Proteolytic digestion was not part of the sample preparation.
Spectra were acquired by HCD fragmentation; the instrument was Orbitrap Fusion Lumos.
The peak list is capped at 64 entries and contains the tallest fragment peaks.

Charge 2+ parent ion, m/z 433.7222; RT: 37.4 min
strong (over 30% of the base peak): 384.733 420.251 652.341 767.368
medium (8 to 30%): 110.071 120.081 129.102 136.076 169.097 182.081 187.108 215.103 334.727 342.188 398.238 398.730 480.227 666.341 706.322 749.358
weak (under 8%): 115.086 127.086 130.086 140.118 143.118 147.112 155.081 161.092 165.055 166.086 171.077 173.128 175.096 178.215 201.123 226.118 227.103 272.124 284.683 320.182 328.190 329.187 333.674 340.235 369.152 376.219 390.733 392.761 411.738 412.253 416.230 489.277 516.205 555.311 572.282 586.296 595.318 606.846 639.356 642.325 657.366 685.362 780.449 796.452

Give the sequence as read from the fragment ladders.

Given a precursor m/z of 433.7222 and a charge of 2+, the neutral mass equals 865.430 Da.

The y series goes from the C-terminus, and its starting value is water plus a proton (19.018):
y1 182.081: +163.063 = Y
y? 595.318: +413.237 = a gap, left open
y? 652.341: +57.023 = G
y? 767.368: +115.027 = D
Mass difference, last y ion to MH+: 99.07 = V

b ladder as read from the N-terminus, with a proton (1.007) as the base:
b2 215.103: +214.096 = a gap that may be D + V (this step gives no order)
b3 272.124: +57.021 = G
b? 572.282: +300.158 = a gap, left open
b? 685.362: +113.080 = L/I
Mass difference, last b ion to MH+ minus H2O: 163.06 = Y

Partial sequence: VDG[300.158 Da]LY. L = Leu or Ile.

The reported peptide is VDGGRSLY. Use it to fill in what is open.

300.158 Da is GRS, whose residues add up to 300.155.
Whole peptide: calculated 865.429 Da, measured 865.430.

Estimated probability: 0.99
What each peak is:
- y1, 182.081
- y5, 595.318
- y6, 652.341
- y7, 767.368
- b2, 215.103
- b3, 272.124
- b6, 572.282
- b7, 685.362
- y7-H2O, 749.358
- a2, 187.108
- a7, 657.366
- immonium Y, 136.076